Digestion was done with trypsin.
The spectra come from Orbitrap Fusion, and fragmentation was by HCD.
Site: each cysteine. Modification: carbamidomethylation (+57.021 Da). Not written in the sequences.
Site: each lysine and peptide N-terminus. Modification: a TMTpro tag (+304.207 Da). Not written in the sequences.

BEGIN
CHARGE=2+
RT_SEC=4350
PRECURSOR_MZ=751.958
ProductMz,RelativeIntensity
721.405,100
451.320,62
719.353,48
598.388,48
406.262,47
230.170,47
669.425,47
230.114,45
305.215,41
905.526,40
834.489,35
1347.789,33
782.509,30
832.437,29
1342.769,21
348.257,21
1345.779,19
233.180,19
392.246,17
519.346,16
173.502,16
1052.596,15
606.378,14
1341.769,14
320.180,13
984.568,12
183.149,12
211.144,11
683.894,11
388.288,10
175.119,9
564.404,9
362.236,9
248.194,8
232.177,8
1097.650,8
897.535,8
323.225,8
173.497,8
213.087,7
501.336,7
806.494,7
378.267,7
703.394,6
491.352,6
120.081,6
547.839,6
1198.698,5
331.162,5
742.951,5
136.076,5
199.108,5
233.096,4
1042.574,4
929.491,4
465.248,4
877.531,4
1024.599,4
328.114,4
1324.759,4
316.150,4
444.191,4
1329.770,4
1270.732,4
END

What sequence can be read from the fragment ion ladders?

The precursor is at m/z 751.958, its charge is 2+, and its neutral mass is 1501.901 Da.

y series (read from the C-terminus; start 19.018, water plus a proton):
y1 451.320: +432.302 = K(+304.21)
y2 598.388: +147.068 = F
y3 669.425: +71.037 = A
y4 782.509: +113.084 = L/I
y5 897.535: +115.026 = D
y6 984.568: +87.033 = S
y7 1097.650: +113.082 = L/I
End of the y ladder to MH+: 405.26 = T with the terminal +304.21

Series: b; read from: N-terminus; start: a proton (1.007):
b1 406.262: +405.255 = T with the terminal +304.21
b2 519.346: +113.084 = L/I
b3 606.378: +87.032 = S
b4 721.405: +115.027 = D
b5 834.489: +113.084 = L/I
b6 905.526: +71.037 = A
b7 1052.596: +147.070 = F
How far from the last b ion to MH+ minus water? 432.30 = K(+304.21)

This spectrum was matched to TLSDIAFK, which has a computed mass of 1501.900 Da. The ladders do not distinguish L from I.

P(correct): 0.99
Annotation: b4 at 721.41, y1 at 451.32, y2 at 598.39, b1 at 406.26, y3 at 669.43, cleaved tag at 305.22, b6 at 905.53, b5 at 834.49, y4 at 782.51, b2 at 519.35, b7 at 1052.60, b3 at 606.38, y6 at 984.57, y7 at 1097.65, y5 at 897.54, b2-H2O at 501.34, a5 at 806.49, a1 at 378.27, b4-H2O at 703.39, a2 at 491.35, imm F at 120.08, precursor-H2O^2 at 742.95, a6 at 877.53, a7 at 1024.60, int LSD at 316.15